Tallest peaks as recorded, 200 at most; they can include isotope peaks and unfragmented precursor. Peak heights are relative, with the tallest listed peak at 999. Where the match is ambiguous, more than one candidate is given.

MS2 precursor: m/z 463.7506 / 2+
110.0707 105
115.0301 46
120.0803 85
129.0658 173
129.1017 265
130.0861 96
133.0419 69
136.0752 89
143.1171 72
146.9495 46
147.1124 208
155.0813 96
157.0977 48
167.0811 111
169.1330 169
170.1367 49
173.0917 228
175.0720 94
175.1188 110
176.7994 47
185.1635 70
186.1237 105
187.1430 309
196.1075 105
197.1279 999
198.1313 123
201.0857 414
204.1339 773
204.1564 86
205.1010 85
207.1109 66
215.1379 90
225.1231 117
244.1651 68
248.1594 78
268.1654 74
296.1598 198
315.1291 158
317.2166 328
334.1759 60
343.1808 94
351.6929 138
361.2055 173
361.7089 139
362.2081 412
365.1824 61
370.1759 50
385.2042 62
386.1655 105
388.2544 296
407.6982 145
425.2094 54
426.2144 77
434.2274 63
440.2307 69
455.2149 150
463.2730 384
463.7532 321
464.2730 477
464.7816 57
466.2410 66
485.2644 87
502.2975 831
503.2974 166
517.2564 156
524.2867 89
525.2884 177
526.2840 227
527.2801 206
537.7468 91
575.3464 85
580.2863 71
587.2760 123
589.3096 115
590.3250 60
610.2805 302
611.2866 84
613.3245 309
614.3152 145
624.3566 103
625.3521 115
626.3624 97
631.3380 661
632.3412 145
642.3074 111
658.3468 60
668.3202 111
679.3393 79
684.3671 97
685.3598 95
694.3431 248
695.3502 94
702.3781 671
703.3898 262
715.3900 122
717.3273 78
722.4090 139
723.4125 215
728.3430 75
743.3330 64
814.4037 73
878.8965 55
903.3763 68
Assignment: [-18.0106]-EIAENALGK (75%)
Neutral mass: 925.487 Da
Peak annotations: 197.1279 a2 | 502.2975 y5 | 204.1339 y2 | 702.3781 y7 | 631.3380 y6 | 201.0857 int. AE | 317.2166 y3 | 463.7532 parent^2 | 613.3245 y6-H2O | 610.2805 b6 | 388.2544 y4 | 129.1017 y1-H2O | 173.0917 int. AE-CO | 147.1124 y1 | 296.1598 b3 | 503.2974 y5 isotope | 315.1291 int. AEN | 632.3412 y6 isotope | 614.3152 y6-NH3 | 351.6929 y7^2 | 198.1313 a2 isotope | 225.1231 b2 | 186.1237 y2-H2O | 386.1655 int. AENA | 684.3671 y7-H2O | 130.0861 y1-NH3 | 343.1808 y7-NH3^2 | 611.2866 b6 isotope | 268.1654 a3 | 207.1109 b2-H2O

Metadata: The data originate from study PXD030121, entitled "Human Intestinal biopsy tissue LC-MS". Origin (species): Homo sapiens. Proteomic analysis of colon biopsy tissue from ulcerative colitis patients, comparing responders and non-responders to infliximab, and severe versus mild disease without infliximab history. The aim is to identify candidate drug targets and predictors of non-response to infliximab. The sample: material: colon biopsy tissue; clinical group: severe ulcerative colitis; treatment: none (no infliximab history). Peptides were produced with trypsin as the protease. Instrument: Orbitrap Exploris 480; fragmentation: HCD.